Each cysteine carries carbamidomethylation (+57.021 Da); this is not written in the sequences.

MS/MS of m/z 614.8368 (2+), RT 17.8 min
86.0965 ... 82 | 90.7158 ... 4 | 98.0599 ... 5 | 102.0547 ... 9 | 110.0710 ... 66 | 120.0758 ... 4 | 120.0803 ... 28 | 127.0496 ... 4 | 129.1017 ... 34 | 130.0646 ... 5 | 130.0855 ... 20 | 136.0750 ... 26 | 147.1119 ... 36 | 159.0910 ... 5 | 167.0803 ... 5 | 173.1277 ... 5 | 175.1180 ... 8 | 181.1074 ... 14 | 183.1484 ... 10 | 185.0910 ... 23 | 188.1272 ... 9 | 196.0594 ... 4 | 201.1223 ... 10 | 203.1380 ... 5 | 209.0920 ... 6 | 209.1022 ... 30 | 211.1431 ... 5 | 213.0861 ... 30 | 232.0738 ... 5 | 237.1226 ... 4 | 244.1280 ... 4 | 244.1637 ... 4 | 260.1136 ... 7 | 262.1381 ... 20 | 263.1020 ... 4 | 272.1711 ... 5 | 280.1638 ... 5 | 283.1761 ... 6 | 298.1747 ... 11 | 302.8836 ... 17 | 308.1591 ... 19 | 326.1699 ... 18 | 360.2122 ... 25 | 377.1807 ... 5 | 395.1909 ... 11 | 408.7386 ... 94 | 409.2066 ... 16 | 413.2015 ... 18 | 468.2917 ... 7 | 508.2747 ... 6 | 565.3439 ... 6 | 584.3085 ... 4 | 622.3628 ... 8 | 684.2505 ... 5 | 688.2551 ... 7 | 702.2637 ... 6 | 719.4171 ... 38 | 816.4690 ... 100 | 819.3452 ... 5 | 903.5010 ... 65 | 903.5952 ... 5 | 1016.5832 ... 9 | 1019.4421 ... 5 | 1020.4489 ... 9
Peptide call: DPISPPGPPVPR, probability 0.99
Mods: none
Chemical formula: C56H89N15O16
Mass error: -1.7 ppm
Share of listed intensity explained: 56%
Cleavages seen: 9 of 11
From protein: Titin (Ttn, A2ASS6)
Taxon: Mus musculus
Observed mass: 1227.659 Da
Residues the ladder does not order: D1-P2, P9-V10
Peak labels:
imm(L/I) 86.0965
int(IS-28) 173.1277
y(1) 175.1180
int(PI-28) 183.1484
a(2) 185.0910
int(IS) 201.1223
int(PI) 211.1431
b(2) 213.0861
y(2) 272.1711
a(3) 298.1747
b(3)-18 308.1591
b(3) 326.1699
y(7)(2+) 360.2122
b(4)-18 395.1909
y(8)(2+) 408.7386
b(4) 413.2015
y(4) 468.2917
y(5) 565.3439
y(6) 622.3628
y(7) 719.4171
y(8) 816.4690
y(9) 903.5010
y(10) 1016.5832

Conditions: The sample is from Mus musculus. Recorded for this sample: genotype: wild type; treatment: anti-DBT antibody pull-down. Digestion: trypsin. MS instrument: Q Exactive | fragmentation: HCD.